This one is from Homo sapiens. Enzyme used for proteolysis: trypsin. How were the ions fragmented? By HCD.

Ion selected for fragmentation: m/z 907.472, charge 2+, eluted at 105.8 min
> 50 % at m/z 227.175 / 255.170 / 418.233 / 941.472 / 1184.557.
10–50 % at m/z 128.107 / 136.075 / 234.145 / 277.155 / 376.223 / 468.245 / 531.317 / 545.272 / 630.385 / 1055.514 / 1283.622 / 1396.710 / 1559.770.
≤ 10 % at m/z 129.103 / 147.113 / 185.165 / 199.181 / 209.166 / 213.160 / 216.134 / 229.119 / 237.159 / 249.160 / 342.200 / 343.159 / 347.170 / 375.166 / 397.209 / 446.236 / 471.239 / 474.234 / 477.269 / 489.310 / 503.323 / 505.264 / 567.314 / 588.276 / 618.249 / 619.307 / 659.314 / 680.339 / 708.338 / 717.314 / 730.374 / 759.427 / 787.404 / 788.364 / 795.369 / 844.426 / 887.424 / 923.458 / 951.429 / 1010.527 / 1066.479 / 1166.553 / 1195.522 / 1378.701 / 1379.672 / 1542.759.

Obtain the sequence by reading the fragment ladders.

The precursor sits at m/z 907.472 with charge 2+, so the neutral mass is 1812.929 Da.

Start at 19.018 (water plus a proton) and follow the y series from the C-terminus:
y1 147.113: +128.095 = K
y2 234.145: +87.032 = S
y3 397.209: +163.064 = Y
y4 468.245: +71.036 = A
y5 567.314: +99.069 = V
y6 730.374: +163.060 = Y
y7 787.404: +57.030 = G
y8 844.426: +57.022 = G
y9 941.472: +97.046 = P
y10 1055.514: +114.042 = N
y11 1184.557: +129.043 = E
y12 1283.622: +99.065 = V
y13 1396.710: +113.088 = L/I
y14 1559.770: +163.060 = Y
Step from the final y ion to the whole peptide (MH+): 254.17 = a gap, not read here

b ions: N-terminus first, starting mass one proton (1.007):
b? 255.170: +254.163 = a gap, not read here
b? 418.233: +163.063 = Y
b? 531.317: +113.084 = L/I
b? 630.385: +99.068 = V
b? 759.427: +129.042 = E

That gives (254.163 Da)YLVENPGGYVAYSK; these steps do not settle the rest. Read L as L or I.

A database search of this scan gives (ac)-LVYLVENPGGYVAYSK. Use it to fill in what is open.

Gap 254.163 -> (ac)-LV (254.163)
Whole peptide: calculated 1812.930 Da, measured 1812.929.

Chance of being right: 99%
Peak assignments: 128.107: a1, 129.103: y1-H2O, 136.075: Imm-Y, 147.113: y1, 185.165: internal-LV-CO, 213.160: internal-LV, 216.134: y2-H2O, 227.175: a2, 229.119: internal-VE, 234.145: y2, 237.159: b2-H2O, 249.160: internal-YL-CO, 255.170: b2, 277.155: internal-YL, 342.200: internal-LVE, 343.159: internal-VEN, 375.166: internal-PGGY, 376.223: internal-VYL, 397.209: y3, 418.233: b3, 468.245: y4, 471.239: y9^2+, 474.234: internal-PGGYV, 503.323: a4, 505.264: internal-YLVE, 531.317: b4, 545.272: internal-PGGYVA, 567.314: y5, 630.385: b5, 730.374: y6, 759.427: b6, 787.404: y7, 844.426: y8, 923.458: y9-H2O, 941.472: y9, 1010.527: b9-NH3, 1055.514: y10, 1166.553: y11-H2O, 1184.557: y11, 1283.622: y12, 1378.701: y13-H2O, 1379.672: y13-NH3, 1396.710: y13, 1542.759: y14-NH3, 1559.770: y14